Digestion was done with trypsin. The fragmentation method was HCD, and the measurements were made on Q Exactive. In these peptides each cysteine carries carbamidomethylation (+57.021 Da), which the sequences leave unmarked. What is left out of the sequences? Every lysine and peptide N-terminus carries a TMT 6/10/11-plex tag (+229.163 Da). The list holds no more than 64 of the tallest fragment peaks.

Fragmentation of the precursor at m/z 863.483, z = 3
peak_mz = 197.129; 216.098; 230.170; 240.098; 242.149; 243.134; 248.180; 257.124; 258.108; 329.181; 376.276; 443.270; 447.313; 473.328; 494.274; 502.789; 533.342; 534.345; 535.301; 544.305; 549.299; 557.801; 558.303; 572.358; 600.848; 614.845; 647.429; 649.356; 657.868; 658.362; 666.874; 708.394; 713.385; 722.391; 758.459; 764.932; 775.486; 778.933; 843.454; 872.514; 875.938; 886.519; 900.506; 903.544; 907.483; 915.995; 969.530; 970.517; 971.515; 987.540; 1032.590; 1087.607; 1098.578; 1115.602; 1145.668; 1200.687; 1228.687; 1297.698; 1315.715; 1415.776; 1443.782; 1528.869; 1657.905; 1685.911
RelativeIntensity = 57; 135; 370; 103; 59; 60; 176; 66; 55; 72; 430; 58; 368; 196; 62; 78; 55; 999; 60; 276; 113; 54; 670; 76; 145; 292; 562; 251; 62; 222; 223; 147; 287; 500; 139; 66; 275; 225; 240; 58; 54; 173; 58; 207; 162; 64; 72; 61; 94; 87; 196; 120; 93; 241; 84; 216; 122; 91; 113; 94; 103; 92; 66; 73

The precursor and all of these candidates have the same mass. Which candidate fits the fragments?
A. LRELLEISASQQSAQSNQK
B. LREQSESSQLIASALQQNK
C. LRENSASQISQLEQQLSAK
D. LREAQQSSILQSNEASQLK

C

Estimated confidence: confident
Assignments: 216.098: int SQ; 230.170: tag ion; 240.098: int EQ-H2O; 242.149: int QI; 243.134: int LE; 257.124: int QQ; 258.108: int EQ; 329.181: int SQI; 376.276: y1; 443.270: y6-H2O^2; 447.313: y2; 494.274: b7^2; 534.345: y3; 549.299: b8-H2O^2; 558.303: b8^2; 614.845: b9^2; 647.429: y4; 649.356: b10-H2O^2; 658.362: b10^2; 713.385: b11-H2O^2; 722.391: b11^2; 758.459: y5-NH3; 775.486: y5; 778.933: b12^2; 843.454: b13^2; 872.514: a6; 886.519: y6-NH3; 900.506: b6; 903.544: y6; 907.483: b14^2; 969.530: b7-H2O; 970.517: b7-NH3; 971.515: b15^2; 987.540: b7; 1032.590: y7; 1087.607: a8; 1098.578: b8-NH3; 1115.602: b8; 1145.668: y8; 1200.687: a9; 1228.687: b9; 1297.698: b10-H2O; 1315.715: b10; 1415.776: a11; 1443.782: b11; 1657.905: a13; 1685.911: b13